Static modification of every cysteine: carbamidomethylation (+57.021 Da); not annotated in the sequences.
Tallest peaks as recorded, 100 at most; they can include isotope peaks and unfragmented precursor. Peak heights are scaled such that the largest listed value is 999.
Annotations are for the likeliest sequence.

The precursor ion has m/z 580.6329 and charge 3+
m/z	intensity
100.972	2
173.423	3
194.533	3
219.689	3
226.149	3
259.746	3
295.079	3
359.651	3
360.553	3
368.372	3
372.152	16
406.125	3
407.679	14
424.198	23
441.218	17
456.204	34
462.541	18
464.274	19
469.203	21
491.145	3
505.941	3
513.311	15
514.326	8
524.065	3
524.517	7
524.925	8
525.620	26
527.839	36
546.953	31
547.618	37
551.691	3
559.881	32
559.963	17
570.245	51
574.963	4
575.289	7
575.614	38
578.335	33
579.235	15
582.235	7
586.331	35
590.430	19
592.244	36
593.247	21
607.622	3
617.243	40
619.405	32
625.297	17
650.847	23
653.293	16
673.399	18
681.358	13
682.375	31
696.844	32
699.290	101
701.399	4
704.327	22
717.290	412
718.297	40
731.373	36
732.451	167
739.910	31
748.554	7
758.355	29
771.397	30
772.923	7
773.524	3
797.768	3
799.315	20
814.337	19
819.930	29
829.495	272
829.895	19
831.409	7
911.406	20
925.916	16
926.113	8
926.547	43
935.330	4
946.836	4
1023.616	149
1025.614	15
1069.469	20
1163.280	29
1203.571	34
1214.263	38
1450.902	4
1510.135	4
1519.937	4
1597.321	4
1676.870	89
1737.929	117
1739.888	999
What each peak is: 732.451 y7, 829.495 y8 +P, 926.547 y9 +P, 1023.616 y10 +P, 771.397 y14²⁺, 819.930 y15²⁺ +P, 546.953 y15³⁺, 441.218 b4, 570.245 b5 +E, 717.290 b6 +M[+15.9949], 814.337 b7 +P, 911.406 b8 +P, 653.293 b6-CH4SO, 699.290 b6-H2O, 574.963 parent-NH3³⁺, 1739.888 parent, 372.152 internal NQE, 469.203 internal PNQE, 718.297 b6 13C
Putative peptide: TPNQEM[+15.9949]PPPGGFKPVK
Assignment confidence: 99%
Next best: none found
Molecular formula: C78H122N20O23S; Mass error: +3.2 ppm; Matched intensity: 65%; Cleavages seen: 8 of 15; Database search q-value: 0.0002; Order not fixed by the main ion series: N3-Q4, G10-K16

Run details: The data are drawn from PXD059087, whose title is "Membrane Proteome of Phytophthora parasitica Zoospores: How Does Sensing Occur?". Source species: Phytophthora nicotianae. Sample details: material: zoospore flagella membrane fraction; time: zoospore stage; medium: V8 liquid medium, then 2% water agar for 7 days, zoospores released in water; extract: membrane-enriched (Mem-PER), SDS-PAGE gel band in-gel tryptic digest. The proteins had been digested by trypsin. Data acquired on timsTOF Pro.